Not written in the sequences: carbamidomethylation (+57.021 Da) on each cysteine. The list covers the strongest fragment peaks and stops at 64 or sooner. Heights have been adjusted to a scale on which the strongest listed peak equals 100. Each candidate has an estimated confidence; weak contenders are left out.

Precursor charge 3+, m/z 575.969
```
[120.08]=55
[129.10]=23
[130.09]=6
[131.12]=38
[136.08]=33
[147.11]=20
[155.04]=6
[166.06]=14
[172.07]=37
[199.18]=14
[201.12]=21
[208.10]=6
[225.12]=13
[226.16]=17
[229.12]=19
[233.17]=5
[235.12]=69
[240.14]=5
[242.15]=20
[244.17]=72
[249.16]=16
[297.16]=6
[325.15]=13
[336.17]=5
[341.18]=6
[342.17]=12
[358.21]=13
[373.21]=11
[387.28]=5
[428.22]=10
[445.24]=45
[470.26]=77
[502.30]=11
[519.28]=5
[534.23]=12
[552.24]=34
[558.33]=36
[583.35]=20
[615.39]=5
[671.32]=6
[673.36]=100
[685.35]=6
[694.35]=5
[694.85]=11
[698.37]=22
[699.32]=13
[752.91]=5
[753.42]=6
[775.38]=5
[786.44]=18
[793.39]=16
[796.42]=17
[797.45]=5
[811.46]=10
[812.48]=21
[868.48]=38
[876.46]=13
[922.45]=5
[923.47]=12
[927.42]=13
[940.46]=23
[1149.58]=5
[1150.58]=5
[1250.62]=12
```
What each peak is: y(6) at 673.36, y(2) at 244.17, int PH at 235.12, F immonium at 120.08, y(4) at 445.24, y(5) at 558.33, int PHTTD at 552.24, y(1)-H2O at 129.10, b(8) at 940.46, int IS at 201.12, y(1) at 147.11, b(2) at 242.15, int LD at 229.12, y(7) at 786.44, y(2)-H2O at 226.16, b(7) at 793.39, b(2)-NH3 at 225.12, int PHTTDF at 699.32, y(3) at 358.21, y(4)-NH3 at 428.22, y(12)-H2O++ at 685.35, y(1)-NH3 at 130.09, y(3)-NH3 at 341.18, b(8)-H2O at 922.45, y(12)++ at 694.35, int PHT at 336.17, b(7)-H2O at 775.38, y(10) isotope at 1150.58, y(10) at 1149.58
Peptide call: LQPHTTDFLDISNPK
Probability: 99%
Competing matches: none in contention
PTMs: none
Formula: C77H120N20O25
Monoisotopic mass: 1724.8733 Da
Matched intensity: 56%
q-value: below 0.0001
Measured neutral mass: 1724.885 Da
Order not shown by the fragments: L1-Q2, H4-T5, T6-D7

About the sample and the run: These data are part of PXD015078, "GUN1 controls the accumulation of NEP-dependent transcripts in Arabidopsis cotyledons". organism=Arabidopsis thaliana. The sample: strain: Col-0; genotype: wild type; material: seedlings (cotyledons); treatment: lincomycin; time: 6 days after sowing; extract: soluble protein fraction. Protease: trypsin. The peptides were measured on Q Exactive.